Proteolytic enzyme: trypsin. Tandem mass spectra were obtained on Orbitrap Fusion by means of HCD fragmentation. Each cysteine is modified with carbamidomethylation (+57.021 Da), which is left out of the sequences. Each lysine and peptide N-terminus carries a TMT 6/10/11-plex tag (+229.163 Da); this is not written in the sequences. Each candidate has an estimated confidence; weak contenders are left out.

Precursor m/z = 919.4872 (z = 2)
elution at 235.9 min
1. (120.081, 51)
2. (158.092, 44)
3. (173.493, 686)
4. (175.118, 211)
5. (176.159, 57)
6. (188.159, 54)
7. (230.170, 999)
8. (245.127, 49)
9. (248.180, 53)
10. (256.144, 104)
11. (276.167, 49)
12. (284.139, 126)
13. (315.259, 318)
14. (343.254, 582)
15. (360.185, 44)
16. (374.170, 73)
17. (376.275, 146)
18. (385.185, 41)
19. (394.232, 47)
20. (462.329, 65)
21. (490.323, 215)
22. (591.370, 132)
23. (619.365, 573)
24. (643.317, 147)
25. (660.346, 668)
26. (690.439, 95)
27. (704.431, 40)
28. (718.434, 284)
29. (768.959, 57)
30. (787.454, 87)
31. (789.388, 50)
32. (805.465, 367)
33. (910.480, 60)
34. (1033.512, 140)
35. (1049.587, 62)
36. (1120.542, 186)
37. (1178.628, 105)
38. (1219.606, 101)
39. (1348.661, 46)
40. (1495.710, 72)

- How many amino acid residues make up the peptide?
  13 residues long.

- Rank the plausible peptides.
  LFEVSPFEPWTTR [99%]

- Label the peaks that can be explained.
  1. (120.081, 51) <Imm-F>
2. (158.092, 44) <y1-NH3+>
3. (173.493, 686) <none>
4. (175.118, 211) <y1+>
5. (176.159, 57) <none>
6. (188.159, 54) <none>
7. (230.170, 999) <cleaved tag>
8. (245.127, 49) <int PF>
9. (248.180, 53) <none>
10. (256.144, 104) <int PW-CO>
11. (276.167, 49) <y2+>
12. (284.139, 126) <int PW>
13. (315.259, 318) <a1+>
14. (343.254, 582) <b1+>
15. (360.185, 44) <y3-NH3+>
16. (374.170, 73) <int PFE>
17. (376.275, 146) <none>
18. (385.185, 41) <int PWT>
19. (394.232, 47) <none>
20. (462.329, 65) <a2+>
21. (490.323, 215) <b2+>
22. (591.370, 132) <a3+>
23. (619.365, 573) <b3+>
24. (643.317, 147) <y5-NH3+>
25. (660.346, 668) <y5+>
26. (690.439, 95) <a4+>
27. (704.431, 40) <none>
28. (718.434, 284) <b4+>
29. (768.959, 57) <none>
30. (787.454, 87) <b5-H2O+>
31. (789.388, 50) <y6+>
32. (805.465, 367) <b5+>
33. (910.480, 60) <p-H2O++>
34. (1033.512, 140) <y8+>
35. (1049.587, 62) <b7+>
36. (1120.542, 186) <y9+>
37. (1178.628, 105) <b8+>
38. (1219.606, 101) <y10+>
39. (1348.661, 46) <y11+>
40. (1495.710, 72) <y12+>